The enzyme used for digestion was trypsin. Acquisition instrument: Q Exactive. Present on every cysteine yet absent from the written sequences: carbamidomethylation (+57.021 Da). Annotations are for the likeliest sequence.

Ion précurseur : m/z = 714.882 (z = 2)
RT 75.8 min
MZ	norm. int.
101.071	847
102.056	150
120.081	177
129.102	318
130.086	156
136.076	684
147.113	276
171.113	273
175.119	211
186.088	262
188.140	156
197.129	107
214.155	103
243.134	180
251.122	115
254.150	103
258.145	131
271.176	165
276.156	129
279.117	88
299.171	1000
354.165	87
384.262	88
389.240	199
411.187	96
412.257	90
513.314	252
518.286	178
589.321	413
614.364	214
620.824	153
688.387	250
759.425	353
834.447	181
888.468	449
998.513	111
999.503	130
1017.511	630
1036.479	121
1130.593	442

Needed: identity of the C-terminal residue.
Lysine [K].

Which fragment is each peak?
y1 (147.113); y2 (276.156); y3 (389.240); y4 (518.286); y5 (589.321); y6 (688.387); y7 (759.425); y8 (888.468); y9 (1017.511); y10 (1130.593); b2 (171.113); b3 (299.171); b4 (412.257); y1-H2O (129.102); y1-NH3 (130.086); y2-H2O (258.145); y9-H2O (999.503); y11-H2O 2+ (620.824); a3 (271.176); a4 (384.262); internal GQ (186.088); internal LE (243.134); immonium Q (101.071); immonium E (102.056)

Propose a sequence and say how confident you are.
LGQLEEAVAELEK 99%

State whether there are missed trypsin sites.
It has none.

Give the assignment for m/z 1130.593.
At m/z 1130.593 the ion is y10, which denotes the last 10 residues (LEEAVAELEK), charge 1+.